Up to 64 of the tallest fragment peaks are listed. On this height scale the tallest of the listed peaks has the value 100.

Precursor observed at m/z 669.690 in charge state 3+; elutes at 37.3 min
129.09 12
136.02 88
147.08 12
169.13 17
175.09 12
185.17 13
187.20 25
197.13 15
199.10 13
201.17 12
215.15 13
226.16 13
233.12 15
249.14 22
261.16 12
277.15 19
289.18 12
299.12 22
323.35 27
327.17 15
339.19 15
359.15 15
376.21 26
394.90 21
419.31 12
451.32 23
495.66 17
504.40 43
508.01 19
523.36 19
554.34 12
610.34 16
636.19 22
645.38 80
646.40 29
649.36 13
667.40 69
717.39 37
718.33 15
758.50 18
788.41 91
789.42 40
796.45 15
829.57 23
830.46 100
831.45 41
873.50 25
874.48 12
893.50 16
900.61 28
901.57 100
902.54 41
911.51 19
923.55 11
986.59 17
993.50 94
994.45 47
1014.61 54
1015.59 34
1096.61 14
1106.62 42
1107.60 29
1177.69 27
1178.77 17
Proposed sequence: PSPQLSAETPVAALPEFPR, probability 99%
Mods: none | Chemical formula: C91H143N23O28 | Matched intensity: 18% | Backbone bonds with an ion: 10 of 18 | From protein: Tensin-1 (Tns1, E9Q0S6) | Residues: 846-864 | Protein's organism: Mus musculus | Measured neutral mass: 2006.048 Da | Residues the ladder does not order: P1-S2, P3-L5, A7-T9, P10-V11, P15-E16, F17-P18
Fragment annotation:
y1+: 175.09
y3+: 419.31
y5+: 645.38
y5++: 323.35
y6+: 758.50
y7+: 829.57
y8+: 900.61
y10+: 1096.61
b2+: 185.17
b5+: 523.36
b6+: 610.34
b9+: 911.51
b11++: 554.34
b9-H2O+: 893.50
y5+ M+1: 646.40

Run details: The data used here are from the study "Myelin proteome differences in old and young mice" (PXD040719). Organism of origin: Mus musculus. Conditions of this sample: strain: C57BL/6J; material: sciatic nerve myelin fraction (pooled nerves); extract: myelin isolated by sucrose gradient ultracentrifugation. Proteolysis was carried out with trypsin. How were the spectra acquired? On Orbitrap Fusion Lumos, using HCD. Fragments were measured at unit resolution, so match them within 0.5 m/z.